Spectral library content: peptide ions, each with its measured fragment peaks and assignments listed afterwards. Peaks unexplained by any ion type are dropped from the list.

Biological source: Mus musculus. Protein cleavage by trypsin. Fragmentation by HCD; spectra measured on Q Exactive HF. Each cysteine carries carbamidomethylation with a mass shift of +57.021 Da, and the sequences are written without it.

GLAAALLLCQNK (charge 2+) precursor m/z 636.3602
m/z: 101.071; relInt: 101; label: immonium Q
m/z: 115.086; relInt: 120; label: int AA-CO
m/z: 129.102; relInt: 235; label: y1-H2O
m/z: 130.086; relInt: 60; label: y1-NH3
m/z: 133.043; relInt: 191; label: immonium C(cam)
m/z: 143.081; relInt: 243; label: int AA
m/z: 143.117; relInt: 928; label: a2
m/z: 147.112; relInt: 109; label: y1
m/z: 157.133; relInt: 81; label: int LA-CO
m/z: 171.112; relInt: 999; label: b2
m/z: 185.128; relInt: 135; label: int LA
m/z: 199.179; relInt: 87; label: int LL-CO
m/z: 214.118; relInt: 175; label: int AAA
m/z: 227.175; relInt: 137; label: int LL
m/z: 242.149; relInt: 726; label: b3
m/z: 243.108; relInt: 32; label: int QN
m/z: 244.129; relInt: 40; label: y2-NH3
m/z: 256.165; relInt: 148; label: int LAA
m/z: 261.155; relInt: 224; label: y2
m/z: 274.121; relInt: 119; label: int LC
m/z: 285.191; relInt: 132; label: a4
m/z: 289.096; relInt: 179; label: int CQ
m/z: 298.211; relInt: 115; label: int ALL
m/z: 313.186; relInt: 254; label: b4
m/z: 327.201; relInt: 88; label: int LAAA
m/z: 356.228; relInt: 155; label: a5
m/z: 369.248; relInt: 71; label: int AALL
m/z: 371.203; relInt: 116; label: y3-H2O
m/z: 372.187; relInt: 203; label: y3-NH3
m/z: 384.224; relInt: 139; label: b5
m/z: 387.205; relInt: 65; label: int LLC
m/z: 389.213; relInt: 116; label: y3
m/z: 402.178; relInt: 68; label: int LCQ
m/z: 403.136; relInt: 44; label: int CQN
m/z: 469.310; relInt: 52; label: a6
m/z: 497.307; relInt: 60; label: b6
m/z: 532.216; relInt: 108; label: y4-NH3
m/z: 549.244; relInt: 449; label: y4
m/z: 662.327; relInt: 287; label: y5
m/z: 775.410; relInt: 233; label: y6
m/z: 888.495; relInt: 155; label: y7
m/z: 959.532; relInt: 104; label: y8
m/z: 1030.559; relInt: 43; label: y9
m/z: 1101.599; relInt: 34; label: y10
P(correct): 0.99

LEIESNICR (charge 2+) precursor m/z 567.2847
m/z: 84.045; relInt: 179; label: immonium E-H2O
m/z: 86.097; relInt: 999; label: immonium L/I
m/z: 87.056; relInt: 67; label: immonium N
m/z: 102.055; relInt: 137; label: immonium E
m/z: 112.087; relInt: 32; label: immonium R-NH3
m/z: 158.092; relInt: 59; label: y1-NH3
m/z: 175.119; relInt: 310; label: y1
m/z: 215.139; relInt: 307; label: a2
m/z: 243.133; relInt: 253; label: b2
m/z: 318.123; relInt: 51; label: y2-NH3
m/z: 335.148; relInt: 31; label: y2
m/z: 562.278; relInt: 31; label: y4
m/z: 649.306; relInt: 150; label: y5
m/z: 760.335; relInt: 37; label: y6-H2O
m/z: 778.347; relInt: 165; label: y6
m/z: 891.433; relInt: 146; label: y7
m/z: 1020.485; relInt: 31; label: y8
P(correct): 0.99

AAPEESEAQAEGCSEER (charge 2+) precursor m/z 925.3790
m/z: 143.082; relInt: 30; label: b2
m/z: 158.093; relInt: 30; label: y1-NH3
m/z: 169.097; relInt: 26; label: int AP
m/z: 175.119; relInt: 380; label: y1
m/z: 199.071; relInt: 41; label: int ES-H2O
m/z: 199.108; relInt: 551; label: int PE-CO
m/z: 201.088; relInt: 43; label: int EA
m/z: 217.082; relInt: 79; label: int ES
m/z: 227.102; relInt: 999; label: int PE
m/z: 259.094; relInt: 43; label: int EE
m/z: 287.135; relInt: 28; label: y2-NH3
m/z: 288.118; relInt: 46; label: int SEA
m/z: 298.142; relInt: 30; label: int APE
m/z: 304.161; relInt: 301; label: y2
m/z: 328.115; relInt: 113; label: int EES-H2O
m/z: 338.135; relInt: 37; label: int PEE-H2O
m/z: 346.125; relInt: 79; label: int EES
m/z: 356.145; relInt: 720; label: int PEE
m/z: 417.161; relInt: 31; label: int ESEA
m/z: 427.184; relInt: 133; label: int APEE
m/z: 433.206; relInt: 49; label: y3
m/z: 443.177; relInt: 241; label: int PEES
m/z: 520.237; relInt: 128; label: y4
m/z: 524.212; relInt: 29; label: y9-H2O++
m/z: 572.218; relInt: 211; label: int PEESE
m/z: 643.259; relInt: 223; label: int PEESEA
m/z: 680.267; relInt: 45; label: y5
m/z: 714.296; relInt: 48; label: b7
m/z: 737.287; relInt: 814; label: y6
m/z: 848.325; relInt: 42; label: y7-H2O
m/z: 854.338; relInt: 167; label: y15++
m/z: 866.326; relInt: 554; label: y7
m/z: 920.345; relInt: 43; label: y8-NH3
m/z: 937.365; relInt: 876; label: y8
m/z: 1048.398; relInt: 203; label: y9-NH3
m/z: 1065.424; relInt: 635; label: y9
m/z: 1136.461; relInt: 911; label: y10
m/z: 1247.502; relInt: 48; label: y11-H2O
m/z: 1265.506; relInt: 256; label: y11
m/z: 1335.523; relInt: 81; label: y12-NH3
m/z: 1352.539; relInt: 683; label: y12
m/z: 1463.580; relInt: 112; label: y13-H2O
m/z: 1481.580; relInt: 503; label: y13
m/z: 1592.631; relInt: 43; label: y14-H2O
m/z: 1610.629; relInt: 282; label: y14
P(correct): 0.99

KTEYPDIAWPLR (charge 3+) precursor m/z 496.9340
m/z: 136.076; relInt: 157; label: immonium Y
m/z: 157.108; relInt: 23; label: y1-H2O
m/z: 157.134; relInt: 37; label: int IA-CO
m/z: 158.092; relInt: 28; label: y1-NH3
m/z: 159.091; relInt: 999; label: immonium W
m/z: 175.119; relInt: 732; label: y1
m/z: 183.149; relInt: 142; label: int PL-CO
m/z: 185.091; relInt: 29; label: int PD-CO
m/z: 185.128; relInt: 37; label: int IA
m/z: 193.133; relInt: 38; label: y3++
m/z: 211.144; relInt: 90; label: int PL
m/z: 212.139; relInt: 22; label: b2-H2O
m/z: 213.086; relInt: 259; label: int PD
m/z: 230.128; relInt: 63; label: int AW-CO
m/z: 231.098; relInt: 82; label: int TE
m/z: 258.123; relInt: 62; label: int AW
m/z: 271.176; relInt: 108; label: y2-NH3
m/z: 288.202; relInt: 118; label: y2
m/z: 326.171; relInt: 71; label: int PDI
m/z: 342.168; relInt: 95; label: b3-NH3
m/z: 359.195; relInt: 25; label: b3
m/z: 367.246; relInt: 27; label: y3-H2O
m/z: 368.228; relInt: 247; label: y3-NH3
m/z: 376.149; relInt: 64; label: int YPD
m/z: 385.255; relInt: 900; label: y3
m/z: 394.160; relInt: 38; label: int TEY
m/z: 397.209; relInt: 64; label: int PDIA
m/z: 494.260; relInt: 35; label: a4
m/z: 504.244; relInt: 38; label: b4-H2O
m/z: 522.254; relInt: 172; label: b4
m/z: 554.308; relInt: 65; label: y4-NH3
m/z: 571.335; relInt: 388; label: y4
m/z: 642.372; relInt: 338; label: y5
m/z: 734.334; relInt: 355; label: b6
m/z: 819.425; relInt: 31; label: a7
m/z: 847.423; relInt: 26; label: b7
m/z: 918.461; relInt: 27; label: b8
P(correct): 0.99